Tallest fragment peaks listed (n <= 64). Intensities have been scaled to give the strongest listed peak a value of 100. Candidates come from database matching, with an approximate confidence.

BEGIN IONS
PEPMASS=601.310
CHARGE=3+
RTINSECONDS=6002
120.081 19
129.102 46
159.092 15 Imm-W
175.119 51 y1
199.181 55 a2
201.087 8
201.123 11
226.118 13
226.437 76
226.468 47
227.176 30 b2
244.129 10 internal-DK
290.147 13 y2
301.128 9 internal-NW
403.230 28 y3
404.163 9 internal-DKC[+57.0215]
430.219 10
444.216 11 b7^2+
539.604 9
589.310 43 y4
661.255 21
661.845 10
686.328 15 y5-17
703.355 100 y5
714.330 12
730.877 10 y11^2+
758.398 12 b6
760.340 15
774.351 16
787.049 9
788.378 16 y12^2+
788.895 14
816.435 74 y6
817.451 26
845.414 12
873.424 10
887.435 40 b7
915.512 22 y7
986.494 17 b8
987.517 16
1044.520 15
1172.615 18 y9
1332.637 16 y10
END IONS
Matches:
  ILDKC[+57.0215]QEVINWLDR (confidence 90%)
Mods: carbamidomethylation on C5; Chemical formula: C79H128N22O24S; Monoisotopic mass: 1800.9193 Da; Protein match: Heat shock-related 70 kDa protein 2 (HSPA2, P54652); Protein's organism: Homo sapiens; Residues the ladder does not order: none

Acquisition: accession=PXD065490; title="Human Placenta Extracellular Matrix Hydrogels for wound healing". Organism(s): Homo sapiens. Experimental condition: material: decellularized placental extracellular matrix. The proteins underwent trypsin digestion. Instrument for these spectra: Orbitrap Exploris 480.